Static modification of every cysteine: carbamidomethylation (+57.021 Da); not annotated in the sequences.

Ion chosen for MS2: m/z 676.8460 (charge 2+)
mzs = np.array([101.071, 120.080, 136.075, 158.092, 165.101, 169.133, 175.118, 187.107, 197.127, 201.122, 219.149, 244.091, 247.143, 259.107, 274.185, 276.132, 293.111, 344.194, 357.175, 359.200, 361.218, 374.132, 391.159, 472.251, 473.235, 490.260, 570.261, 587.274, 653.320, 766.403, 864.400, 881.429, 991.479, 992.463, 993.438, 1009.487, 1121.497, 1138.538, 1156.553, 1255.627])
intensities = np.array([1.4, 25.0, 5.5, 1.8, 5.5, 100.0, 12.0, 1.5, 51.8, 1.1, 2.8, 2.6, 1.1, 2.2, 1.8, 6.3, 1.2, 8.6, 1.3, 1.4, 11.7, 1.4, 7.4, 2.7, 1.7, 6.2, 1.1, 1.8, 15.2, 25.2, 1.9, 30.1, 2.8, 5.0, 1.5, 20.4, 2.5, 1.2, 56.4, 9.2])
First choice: PVFQDLYESVR
Assignment confidence: near certain, 99%
Modifications: none
Formula: C62H93N15O19
Fragment annotation: 169.133 = a2, 1156.553 = y9, 197.127 = b2, 881.429 = y7, 766.403 = y6, 120.080 = imm F, 1009.487 = y8, 653.320 = y5, 175.118 = y1, 361.218 = y3, 1255.627 = y10, 344.194 = b3, 391.159 = int. FQD, 276.132 = int. FQ, 490.260 = y4, 136.075 = imm Y, 992.463 = b8, 219.149 = int. VF-CO, 991.479 = y8-H2O, 472.251 = b4, 244.091 = int. QD, 864.400 = y7-NH3, 587.274 = b5, 274.185 = y2, 158.092 = y1-NH3, 473.235 = y4-NH3, 187.107 = int. SV, 101.071 = imm Q, 357.175 = int. QDL, 293.111 = int. YE, 1138.538 = y9-H2O, 247.143 = int. VF

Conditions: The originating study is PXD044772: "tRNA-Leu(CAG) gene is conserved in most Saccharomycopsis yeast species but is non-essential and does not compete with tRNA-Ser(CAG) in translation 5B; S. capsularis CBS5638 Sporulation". Sample: Saccharomycopsis capsularis. Experimental condition: strain: CBS5638; material: cells; treatment: sporulation; time: 24 days; medium: YM agar. Proteolysis: trypsin. The mass spectrometer was Q Exactive. Fragments with a clear isotope pattern were recalculated as singly charged ions.